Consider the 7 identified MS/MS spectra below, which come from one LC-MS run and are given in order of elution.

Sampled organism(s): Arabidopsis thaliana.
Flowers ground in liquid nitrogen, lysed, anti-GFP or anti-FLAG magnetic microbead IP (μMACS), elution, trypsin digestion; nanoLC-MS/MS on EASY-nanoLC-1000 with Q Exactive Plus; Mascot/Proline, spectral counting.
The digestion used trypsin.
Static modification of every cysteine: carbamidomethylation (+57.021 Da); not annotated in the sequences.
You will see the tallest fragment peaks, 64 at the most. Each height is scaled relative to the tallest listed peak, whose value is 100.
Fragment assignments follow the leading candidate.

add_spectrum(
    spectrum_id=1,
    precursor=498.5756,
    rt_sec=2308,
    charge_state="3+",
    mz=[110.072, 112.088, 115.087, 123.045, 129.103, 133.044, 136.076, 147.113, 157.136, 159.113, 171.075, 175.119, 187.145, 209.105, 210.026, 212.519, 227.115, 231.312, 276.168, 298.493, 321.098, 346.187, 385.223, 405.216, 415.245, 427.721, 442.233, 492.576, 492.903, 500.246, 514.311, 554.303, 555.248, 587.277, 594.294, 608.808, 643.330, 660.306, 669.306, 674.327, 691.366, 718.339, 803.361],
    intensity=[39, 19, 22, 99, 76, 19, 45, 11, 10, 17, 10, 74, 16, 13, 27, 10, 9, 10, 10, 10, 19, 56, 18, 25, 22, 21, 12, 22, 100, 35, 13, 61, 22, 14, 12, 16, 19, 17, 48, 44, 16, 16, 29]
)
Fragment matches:
y1: 175.119
y5: 691.366
y5²⁺: 346.187
y9²⁺: 555.248
y11²⁺: 669.306
b3: 385.223
b4: 500.246
b5: 587.277
b7: 803.361
b11²⁺: 660.306
y3-NH3: 415.245
y4-NH3: 514.311
precursor-H2O³⁺: 492.576
precursor-NH3³⁺: 492.903
Imm-R-NH3: 112.088
Imm-C(cam): 133.044
Ranked matches:
1) RLDDSSECVTRR: near certain
Theoretical neutral mass: 1492.7052 Da; Mass error: -0.2 ppm; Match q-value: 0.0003; Observed mass: 1492.705 Da

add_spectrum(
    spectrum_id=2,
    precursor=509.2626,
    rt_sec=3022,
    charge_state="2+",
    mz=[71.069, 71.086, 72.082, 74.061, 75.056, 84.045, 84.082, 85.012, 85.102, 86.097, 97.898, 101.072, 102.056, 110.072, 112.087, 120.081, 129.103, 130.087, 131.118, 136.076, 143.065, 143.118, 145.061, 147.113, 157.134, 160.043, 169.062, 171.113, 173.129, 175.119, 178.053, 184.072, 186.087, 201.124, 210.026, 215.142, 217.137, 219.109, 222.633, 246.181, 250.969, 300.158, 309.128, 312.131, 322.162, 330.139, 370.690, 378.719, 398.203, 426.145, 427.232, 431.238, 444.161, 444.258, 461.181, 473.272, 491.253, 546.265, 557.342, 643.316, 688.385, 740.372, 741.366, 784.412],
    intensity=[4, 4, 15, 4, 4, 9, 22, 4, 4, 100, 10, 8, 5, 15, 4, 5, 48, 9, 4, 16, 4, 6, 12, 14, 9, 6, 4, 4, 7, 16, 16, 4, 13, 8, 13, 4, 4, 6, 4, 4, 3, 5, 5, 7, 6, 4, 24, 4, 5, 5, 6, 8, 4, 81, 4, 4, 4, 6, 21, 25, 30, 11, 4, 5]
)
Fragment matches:
y1: 175.119
y4: 444.258
y5: 557.342
y6: 688.385
b2: 145.061
b4: 330.139
b5: 461.181
y4-NH3: 427.232
b3-H2O: 184.072
b4-H2O: 312.131
Imm-T: 74.061
Imm-Q-NH3: 84.045
Imm-L/I: 86.097
Imm-Q: 101.072
Imm-R-NH3: 112.087
Ranked matches:
1) GSGQMIPTAR: near certain
Theoretical neutral mass: 1016.5073 Da; Mass error: +3.3 ppm; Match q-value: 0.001; Observed mass: 1016.511 Da

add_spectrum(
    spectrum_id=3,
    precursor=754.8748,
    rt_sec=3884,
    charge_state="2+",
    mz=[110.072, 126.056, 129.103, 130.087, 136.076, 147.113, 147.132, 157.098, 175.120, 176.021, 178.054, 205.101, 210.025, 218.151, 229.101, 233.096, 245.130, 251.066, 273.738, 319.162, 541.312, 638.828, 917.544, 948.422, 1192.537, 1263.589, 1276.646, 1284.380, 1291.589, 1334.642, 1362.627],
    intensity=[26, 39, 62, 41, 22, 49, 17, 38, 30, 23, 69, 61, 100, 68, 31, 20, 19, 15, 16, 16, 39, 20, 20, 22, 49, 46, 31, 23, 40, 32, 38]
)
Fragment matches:
y1: 147.113
y2: 218.151
y11: 1276.646
y11²⁺: 638.828
b2: 233.096
b8: 948.422
b10: 1192.537
b11: 1291.589
b12: 1362.627
y1-H2O: 129.103
y1-NH3: 130.087
a2: 205.101
a12: 1334.642
Ranked matches:
1) TMTEEERAPFVAK: very likely
Theoretical neutral mass: 1507.7341 Da; Mass error: +0.6 ppm; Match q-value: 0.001; Observed mass: 1507.735 Da

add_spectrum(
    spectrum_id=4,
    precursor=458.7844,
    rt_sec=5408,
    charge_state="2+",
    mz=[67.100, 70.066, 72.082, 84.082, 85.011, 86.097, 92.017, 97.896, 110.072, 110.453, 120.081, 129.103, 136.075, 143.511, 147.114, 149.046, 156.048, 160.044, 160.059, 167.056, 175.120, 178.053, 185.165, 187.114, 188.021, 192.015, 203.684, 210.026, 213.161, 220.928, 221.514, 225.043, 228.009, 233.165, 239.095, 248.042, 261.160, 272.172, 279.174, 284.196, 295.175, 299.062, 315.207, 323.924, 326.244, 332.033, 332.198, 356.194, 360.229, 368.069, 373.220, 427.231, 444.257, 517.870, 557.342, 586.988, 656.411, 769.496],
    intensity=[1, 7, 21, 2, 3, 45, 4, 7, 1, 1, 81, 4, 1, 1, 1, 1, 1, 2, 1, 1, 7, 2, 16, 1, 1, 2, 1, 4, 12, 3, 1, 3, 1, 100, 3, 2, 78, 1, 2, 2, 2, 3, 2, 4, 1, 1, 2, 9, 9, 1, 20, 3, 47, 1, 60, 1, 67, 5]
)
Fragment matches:
y1: 175.120
y3: 373.220
y4: 444.257
y5: 557.342
y5²⁺: 279.174
y6: 656.411
y7: 769.496
b2: 261.160
b3: 360.229
y3-NH3: 356.194
y4-NH3: 427.231
a2: 233.165
internal-LV-CO: 185.165
internal-LV: 213.161
internal-VLA: 284.196
internal-LVL: 326.244
Imm-P: 70.066
Imm-V: 72.082
Imm-L/I: 86.097
Imm-F: 120.081
Ranked matches:
1) FLVLAPTR: near certain
Theoretical neutral mass: 915.5542 Da; Mass error: +0.1 ppm; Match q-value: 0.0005; Observed mass: 915.554 Da

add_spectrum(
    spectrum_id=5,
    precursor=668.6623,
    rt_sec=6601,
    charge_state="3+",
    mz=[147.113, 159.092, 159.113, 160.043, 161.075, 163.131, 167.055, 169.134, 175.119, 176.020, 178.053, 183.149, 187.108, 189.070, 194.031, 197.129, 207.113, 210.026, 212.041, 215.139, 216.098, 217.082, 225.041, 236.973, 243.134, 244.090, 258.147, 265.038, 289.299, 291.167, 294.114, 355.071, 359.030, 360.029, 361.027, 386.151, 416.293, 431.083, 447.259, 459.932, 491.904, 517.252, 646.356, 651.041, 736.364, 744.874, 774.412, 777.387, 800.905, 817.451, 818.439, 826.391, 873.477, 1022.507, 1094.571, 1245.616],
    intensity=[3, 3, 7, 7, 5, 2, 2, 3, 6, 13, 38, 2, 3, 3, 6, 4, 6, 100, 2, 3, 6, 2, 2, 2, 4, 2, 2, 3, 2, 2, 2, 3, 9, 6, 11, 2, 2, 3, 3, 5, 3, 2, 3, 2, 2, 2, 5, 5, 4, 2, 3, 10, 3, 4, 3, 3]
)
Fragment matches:
y1: 175.119
y3: 416.293
y5: 646.356
y6: 774.412
y7: 873.477
y10: 1245.616
y13²⁺: 800.905
b2: 189.070
b5: 517.252
b4-H2O: 386.151
a2: 161.075
Ranked matches:
1) GMSQLELEDQVQDDLKR: very likely
Theoretical neutral mass: 2002.9630 Da; Mass error: +1.0 ppm; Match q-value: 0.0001; Observed mass: 2002.965 Da

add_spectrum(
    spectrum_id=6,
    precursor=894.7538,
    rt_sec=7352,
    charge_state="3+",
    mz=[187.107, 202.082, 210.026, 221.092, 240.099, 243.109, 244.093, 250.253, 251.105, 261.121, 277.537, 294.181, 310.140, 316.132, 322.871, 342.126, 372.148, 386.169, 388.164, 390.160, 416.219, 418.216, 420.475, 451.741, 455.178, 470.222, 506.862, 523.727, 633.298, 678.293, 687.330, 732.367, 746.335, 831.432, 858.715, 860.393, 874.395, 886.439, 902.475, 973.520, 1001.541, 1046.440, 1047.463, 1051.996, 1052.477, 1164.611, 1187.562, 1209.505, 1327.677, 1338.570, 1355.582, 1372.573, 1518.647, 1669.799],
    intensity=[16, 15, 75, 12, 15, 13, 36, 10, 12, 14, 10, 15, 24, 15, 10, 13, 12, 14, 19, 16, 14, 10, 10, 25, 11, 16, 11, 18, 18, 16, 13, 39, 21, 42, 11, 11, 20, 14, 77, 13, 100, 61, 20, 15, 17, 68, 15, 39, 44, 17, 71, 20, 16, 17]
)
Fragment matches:
y3: 310.140
y12: 1355.582
y12²⁺: 678.293
y13: 1518.647
b6: 633.298
b7: 732.367
b8: 831.432
b8²⁺: 416.219
b9: 902.475
b9²⁺: 451.741
b10: 1001.541
b11: 1164.611
b12: 1327.677
y12-NH3: 1338.570
internal-YG: 221.092
internal-NE: 244.093
internal-YP: 261.121
internal-PEDK: 470.222
internal-PEDKFE: 746.335
Ranked matches:
1) KFGGNEVVAVYYPEDKFEQGDYGA: very likely
Theoretical neutral mass: 2681.2286 Da; Mass error: +4.1 ppm; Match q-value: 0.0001; Observed mass: 2681.240 Da

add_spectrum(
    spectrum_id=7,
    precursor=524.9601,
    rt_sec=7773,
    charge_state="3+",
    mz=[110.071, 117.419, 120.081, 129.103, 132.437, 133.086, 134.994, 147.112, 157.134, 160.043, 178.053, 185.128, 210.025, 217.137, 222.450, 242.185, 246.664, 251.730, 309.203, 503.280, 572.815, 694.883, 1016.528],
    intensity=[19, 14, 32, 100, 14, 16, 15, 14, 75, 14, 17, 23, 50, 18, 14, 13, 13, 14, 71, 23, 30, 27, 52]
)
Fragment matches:
y1: 147.112
y5: 503.280
y10: 1016.528
y11²⁺: 572.815
y13²⁺: 694.883
b2: 185.128
y1-H2O: 129.103
a2: 157.134
Ranked matches:
1) ALMLKGVEDLADAVK: very likely
Theoretical neutral mass: 1571.8593 Da; Mass error: -0.5 ppm; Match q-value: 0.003; Observed mass: 1571.858 Da